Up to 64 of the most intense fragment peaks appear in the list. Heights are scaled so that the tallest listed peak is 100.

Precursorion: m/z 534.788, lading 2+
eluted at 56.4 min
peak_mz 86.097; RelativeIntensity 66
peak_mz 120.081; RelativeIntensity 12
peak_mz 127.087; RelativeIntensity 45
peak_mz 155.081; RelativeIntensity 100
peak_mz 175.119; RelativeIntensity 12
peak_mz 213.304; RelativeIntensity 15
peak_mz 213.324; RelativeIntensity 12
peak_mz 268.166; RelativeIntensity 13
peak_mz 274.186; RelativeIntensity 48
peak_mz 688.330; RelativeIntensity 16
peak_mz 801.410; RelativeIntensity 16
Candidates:
- GPLISPDDVR [99%]
Molecular formula: C46H77N13O16
Share of listed intensity explained: 89%
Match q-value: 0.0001
Precursor neutral mass: 1067.561 Da
Peak identities: 155.081 [b2], 86.097 [L/I immonium], 274.186 [y2], 127.087 [a2], 688.330 [y6], 801.410 [y7], 268.166 [b3], 175.119 [y1]

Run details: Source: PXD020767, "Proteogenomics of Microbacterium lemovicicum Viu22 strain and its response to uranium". The sample material stems from Microbacterium sp. LEw-1055. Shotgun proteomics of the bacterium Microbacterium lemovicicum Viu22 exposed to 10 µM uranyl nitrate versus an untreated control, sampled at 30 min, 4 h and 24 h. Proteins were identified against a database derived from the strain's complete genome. Conditions of this sample: strain: Viu22. Proteins were digested with trypsin. The experiment used Q Exactive HF as its mass spectrometer.